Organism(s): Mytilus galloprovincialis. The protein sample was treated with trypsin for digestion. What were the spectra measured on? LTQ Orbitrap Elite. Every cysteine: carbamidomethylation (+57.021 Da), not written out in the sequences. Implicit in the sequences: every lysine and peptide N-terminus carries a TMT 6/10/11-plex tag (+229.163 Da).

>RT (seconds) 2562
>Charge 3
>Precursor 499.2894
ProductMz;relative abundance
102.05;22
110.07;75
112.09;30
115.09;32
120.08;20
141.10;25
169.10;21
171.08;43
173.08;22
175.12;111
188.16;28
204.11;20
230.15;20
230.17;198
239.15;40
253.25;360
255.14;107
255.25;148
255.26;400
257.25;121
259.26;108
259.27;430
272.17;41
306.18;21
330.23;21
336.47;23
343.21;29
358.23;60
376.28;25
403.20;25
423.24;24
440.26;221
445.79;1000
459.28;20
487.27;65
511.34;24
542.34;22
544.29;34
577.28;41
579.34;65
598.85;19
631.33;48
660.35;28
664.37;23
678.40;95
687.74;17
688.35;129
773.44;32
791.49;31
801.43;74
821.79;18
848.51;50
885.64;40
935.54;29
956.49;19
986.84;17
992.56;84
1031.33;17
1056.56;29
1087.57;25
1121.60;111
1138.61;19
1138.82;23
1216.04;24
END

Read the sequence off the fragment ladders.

The neutral mass is 1494.846 Da for the 3+ precursor at m/z 499.2894.

y series, read from the C-terminus, starting from water plus a proton (19.018):
y1 175.12: +156.10 = R
y2 272.17: +97.05 = P
y3 343.21: +71.04 = A
y4 440.26: +97.05 = P
Spacing between the final y ion and MH+: 1055.59 = a gap that this step does not resolve

Start at 1.007 (a proton) and follow the b series from the N-terminus:
b1 358.23: +357.22 = Q with the terminal +229.16
b2 487.27: +129.04 = E
b3 544.29: +57.02 = G
b4 631.33: +87.04 = S
b5 688.35: +57.02 = G
b6 801.43: +113.08 = L/I

Between the cleavages of b 801.43 and y 440.26, by the precursor mass: 255.17 = perhaps R + V (order unknown)

Reading, N- to C-terminus: QEGSGL[255.17]PAPR (unresolved stretches are given as masses). Any L could be I.

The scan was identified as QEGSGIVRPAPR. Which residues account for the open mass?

255.17 Da is VR, whose residues add up to 255.170.
Calculated mass 1494.847 Da; observed 1494.846 Da.

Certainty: 99%
Interpreted peaks:
102.05 → imm E
112.09 → imm R-NH3
175.12 → y1
230.17 → tag ion
255.14 → y2-NH3
272.17 → y2
330.23 → a1
343.21 → y3
358.23 → b1
423.24 → y4-NH3
440.26 → y4
459.28 → a2
487.27 → b2
544.29 → b3
579.34 → y5-NH3
631.33 → b4
660.35 → a5
678.40 → y6-NH3
688.35 → b5
773.44 → a6
791.49 → y7-NH3
801.43 → b6
848.51 → y8-NH3
935.54 → y9-NH3
992.56 → y10-NH3
1121.60 → y11-NH3